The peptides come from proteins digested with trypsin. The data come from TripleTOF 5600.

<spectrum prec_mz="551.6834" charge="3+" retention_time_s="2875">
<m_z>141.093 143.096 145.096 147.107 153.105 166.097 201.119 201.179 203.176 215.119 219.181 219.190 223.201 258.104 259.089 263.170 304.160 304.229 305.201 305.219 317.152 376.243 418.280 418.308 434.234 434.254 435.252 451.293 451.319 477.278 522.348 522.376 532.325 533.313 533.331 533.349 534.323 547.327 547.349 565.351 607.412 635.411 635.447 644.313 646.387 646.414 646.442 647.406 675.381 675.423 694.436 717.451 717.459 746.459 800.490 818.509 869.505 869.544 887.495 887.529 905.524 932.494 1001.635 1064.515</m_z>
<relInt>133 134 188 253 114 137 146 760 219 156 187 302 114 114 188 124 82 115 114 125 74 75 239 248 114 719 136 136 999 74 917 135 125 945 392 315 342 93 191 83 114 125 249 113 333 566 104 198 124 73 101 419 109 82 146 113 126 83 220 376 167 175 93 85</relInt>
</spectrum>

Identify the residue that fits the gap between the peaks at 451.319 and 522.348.
Subtraction gives 71.029, which matches the residue mass of alanine (A) (71.037).

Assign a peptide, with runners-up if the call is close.
[iTRAQ8plex]-LDLATSLLAK[iTRAQ8plex]
Reliability: 99%

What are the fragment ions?
* 451.319 = y1 +K[iTRAQ8plex]
* 522.348 = y2 +A
* 635.447 = y3 +L
* 418.280 = y5^2+ +SL
* 418.308 = b1 +[iTRAQ8plex]-L
* 533.331 = b2 +D
* 646.414 = b3 +L
* 717.451 = b4 +A
* 818.509 = b5 +T
* 905.524 = b6 +S
* 800.490 = b5-H2O
* 887.529 = b6-H2O

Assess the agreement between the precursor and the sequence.
The theoretical m/z is 551.6851, which gives an error of -3.0 ppm.

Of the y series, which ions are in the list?
y1, y2, y3 and y5.

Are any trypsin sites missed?
None.

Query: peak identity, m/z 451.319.
Assignment for m/z 451.319: y1, i.e. the last residue (K), charge 1+.